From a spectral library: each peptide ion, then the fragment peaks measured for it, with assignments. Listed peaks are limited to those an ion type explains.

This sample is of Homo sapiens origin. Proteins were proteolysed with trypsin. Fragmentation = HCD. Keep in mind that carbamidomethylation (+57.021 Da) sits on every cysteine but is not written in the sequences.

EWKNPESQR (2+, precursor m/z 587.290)
175.12 | 14% <y1+>,
288.13 | 5% <a2+>,
341.15 | 3% <internal NPE>,
390.21 | 16% <y3+>,
426.21 | 4% <b3-H2O+>,
540.26 | 12% <b4-H2O+>,
598.29 | 4% <y5-H2O+>,
616.31 | 100% <y5+>,
713.33 | 4% <y6-NH3+>,
730.35 | 49% <y6+>,
858.44 | 13% <y7+>
Certainty: firm

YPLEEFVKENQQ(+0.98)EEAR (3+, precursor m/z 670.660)
120.08 | 21% <F immonium>,
136.08 | 60% <Y immonium>,
175.12 | 13% <y1+>,
183.15 | 41% <internal PL-CO>,
211.15 | 25% <internal PL>,
215.14 | 17% <internal LE-CO>,
233.13 | 32% <a2+>,
243.14 | 11% <internal LE>,
246.16 | 34% <y2+>,
261.13 | 30% <b2+>,
277.12 | 8% <internal EF>,
340.19 | 19% <internal PLE>,
372.18 | 10% <internal LEE>,
375.20 | 12% <y3+>,
406.16 | 11% <internal EEF>,
469.24 | 12% <internal PLEE>,
503.26 | 10% <b4+>,
504.25 | 25% <y4+>,
566.77 | 26% <y9++>,
616.30 | 95% <y10++>,
632.30 | 12% <b5+>,
633.29 | 22% <y5+>,
689.84 | 22% <y11++>,
715.37 | 9% <internal PLEEFV>,
745.36 | 19% <b12-NH3++>,
754.36 | 39% <y12++>,
761.35 | 13% <y6+>,
809.88 | 22% <b13-NH3++>,
818.39 | 8% <b13++>,
818.88 | 65% <y13++>,
875.42 | 100% <y14++>,
878.44 | 8% <b7+>,
923.95 | 32% <y15++>,
1004.44 | 44% <y8+>,
1132.53 | 33% <y9+>,
1231.61 | 7% <y10+>
Certainty: good

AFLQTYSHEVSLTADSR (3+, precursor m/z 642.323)
110.07 | 8% <H immonium>,
120.08 | 71% <F immonium>,
136.08 | 8% <Y immonium>,
173.13 | 6% <internal SL-CO>,
175.12 | 7% <y1+>,
191.12 | 99% <a2+>,
201.12 | 6% <internal SL>,
219.11 | 78% <b2+>,
225.10 | 7% <internal SH>,
233.17 | 12% <internal FL-CO>,
242.15 | 22% <internal LQ>,
261.16 | 6% <internal FL>,
262.15 | 100% <y2+>,
332.20 | 13% <b3+>,
354.14 | 5% <internal SHE>,
377.18 | 9% <y3+>,
448.22 | 19% <y4+>,
549.27 | 45% <y5+>,
557.78 | 14% <y10++>,
601.30 | 11% <y11++>,
662.35 | 17% <y6+>,
682.83 | 11% <y12++>,
724.35 | 6% <y13-H2O++>,
724.85 | 7% <y13-H2O++ isotope>,
733.35 | 42% <y13++>,
749.38 | 60% <y7+>,
788.38 | 20% <y14-H2O++>,
788.87 | 48% <y14-NH3++>,
797.38 | 18% <y14++>,
844.92 | 6% <y15-H2O++>,
848.45 | 32% <y8+>,
853.93 | 34% <y15++>,
854.43 | 43% <y15++ isotope>,
959.48 | 7% <y9-H2O+>,
977.50 | 27% <y9+>,
1077.51 | 6% <b9+>,
1114.55 | 11% <y10+>,
1201.59 | 13% <y11+>,
1364.65 | 6% <y12+>
Certainty: firm